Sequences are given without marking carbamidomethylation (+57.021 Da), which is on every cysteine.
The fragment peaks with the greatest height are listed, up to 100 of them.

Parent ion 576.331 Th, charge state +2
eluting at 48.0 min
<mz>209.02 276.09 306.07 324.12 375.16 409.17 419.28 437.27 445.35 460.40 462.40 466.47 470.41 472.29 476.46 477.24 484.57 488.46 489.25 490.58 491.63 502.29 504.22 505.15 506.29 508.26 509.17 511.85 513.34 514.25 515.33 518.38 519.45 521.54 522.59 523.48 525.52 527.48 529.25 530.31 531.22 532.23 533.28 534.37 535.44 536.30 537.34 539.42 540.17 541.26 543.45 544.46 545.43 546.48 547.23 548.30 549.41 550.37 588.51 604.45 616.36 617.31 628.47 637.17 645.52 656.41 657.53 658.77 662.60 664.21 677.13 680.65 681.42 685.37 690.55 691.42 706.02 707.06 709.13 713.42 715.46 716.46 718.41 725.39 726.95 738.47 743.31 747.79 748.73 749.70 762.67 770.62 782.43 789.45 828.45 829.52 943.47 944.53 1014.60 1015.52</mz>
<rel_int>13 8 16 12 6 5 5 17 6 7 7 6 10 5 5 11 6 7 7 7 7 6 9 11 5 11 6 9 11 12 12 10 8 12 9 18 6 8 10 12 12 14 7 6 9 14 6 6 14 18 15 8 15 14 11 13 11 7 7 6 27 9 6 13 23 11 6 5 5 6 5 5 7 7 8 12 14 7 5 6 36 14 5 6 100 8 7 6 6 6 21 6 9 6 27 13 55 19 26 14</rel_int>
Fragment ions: 616.36 (y5) | 715.46 (y6 +V) | 828.45 (y7 +L) | 943.47 (y8 +D) | 1014.60 (y9 +A) | 209.02 (b2 +HA) | 324.12 (b3 +D) | 437.27 (b4 +L) | 536.30 (b5 +V) | 637.17 (b6 +T) | 306.07 (b3-H2O) | 419.28 (b4-H2O) | 409.17 (a4) | 537.34 (b5 iso1) | 617.31 (y5 iso1) | 716.46 (y6 iso1) | 829.52 (y7 iso1) | 944.53 (y8 iso1) | 1015.52 (y9 iso1)
Call: HADLVTNLLR
Confidence in the match: firm
Bonds covered: 6 of 9
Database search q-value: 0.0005
Organism: Trypanosoma cruzi

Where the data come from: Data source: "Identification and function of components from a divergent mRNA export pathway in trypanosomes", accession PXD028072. Source species: Trypanosoma cruzi Dm28c. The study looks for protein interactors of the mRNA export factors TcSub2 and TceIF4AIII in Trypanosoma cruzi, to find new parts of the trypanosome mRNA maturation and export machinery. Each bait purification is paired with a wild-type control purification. Sample details: strain: Dm28c; genotype: wild type. Proteolysis: trypsin. The instrument used was LTQ Orbitrap XL ETD. Fragment masses are of low resolution, good to about 0.5 m/z.